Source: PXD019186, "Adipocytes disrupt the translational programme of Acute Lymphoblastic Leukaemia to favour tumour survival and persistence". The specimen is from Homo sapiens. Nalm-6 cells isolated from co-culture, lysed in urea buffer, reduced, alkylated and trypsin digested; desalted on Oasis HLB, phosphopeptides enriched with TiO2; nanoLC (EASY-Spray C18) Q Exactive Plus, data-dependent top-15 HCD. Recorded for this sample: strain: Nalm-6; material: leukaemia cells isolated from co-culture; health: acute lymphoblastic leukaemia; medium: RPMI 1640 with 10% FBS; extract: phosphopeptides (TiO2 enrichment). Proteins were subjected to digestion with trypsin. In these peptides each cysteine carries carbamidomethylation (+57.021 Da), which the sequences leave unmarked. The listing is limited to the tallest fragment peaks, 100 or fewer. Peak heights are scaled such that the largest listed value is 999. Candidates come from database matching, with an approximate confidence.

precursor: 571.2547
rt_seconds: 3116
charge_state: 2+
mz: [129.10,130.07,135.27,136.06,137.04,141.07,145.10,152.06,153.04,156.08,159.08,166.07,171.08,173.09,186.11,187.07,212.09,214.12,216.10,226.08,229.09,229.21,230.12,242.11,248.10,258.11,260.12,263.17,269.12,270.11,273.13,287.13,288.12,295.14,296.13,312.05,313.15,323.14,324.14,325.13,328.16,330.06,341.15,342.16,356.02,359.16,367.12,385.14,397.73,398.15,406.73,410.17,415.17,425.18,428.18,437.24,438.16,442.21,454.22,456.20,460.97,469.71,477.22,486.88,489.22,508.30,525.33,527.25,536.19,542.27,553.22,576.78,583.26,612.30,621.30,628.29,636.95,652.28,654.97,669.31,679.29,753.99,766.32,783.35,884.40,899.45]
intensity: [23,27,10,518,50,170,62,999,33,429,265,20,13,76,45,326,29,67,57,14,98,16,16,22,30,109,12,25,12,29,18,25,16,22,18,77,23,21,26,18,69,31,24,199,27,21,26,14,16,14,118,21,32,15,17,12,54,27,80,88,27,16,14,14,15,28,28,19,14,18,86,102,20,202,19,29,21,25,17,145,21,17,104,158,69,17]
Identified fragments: 156.08 = y1, 187.07 = b2, 342.16 = y2, 783.35 = y6, 669.31 = y5, 258.11 = b3, 766.32 = y6-NH3, 456.20 = y3, 553.22 = y4-NH3, 884.40 = y7, 328.16 = NVN internal, 415.17 = NNW internal, 270.11 = DAT-H2O internal, 442.21 = NVNN internal, 324.14 = y2-H2O, 652.28 = y5-NH3, 287.13 = ATN internal, 341.15 = b4-H2O, 359.16 = b4, 288.12 = DAT internal, 469.71 = y8-NH3^2+, 230.12 = a3, 269.12 = ATN-H2O internal
First choice: ADATNVNNWH
Certainty: 99%
Other contenders: none
Modified residues: none
Bonds covered: 7 of 9
Source protein: Activator of 90 kDa heat shock protein ATPase homolog 1 (AHSA1, O95433)
Taxon: Homo sapiens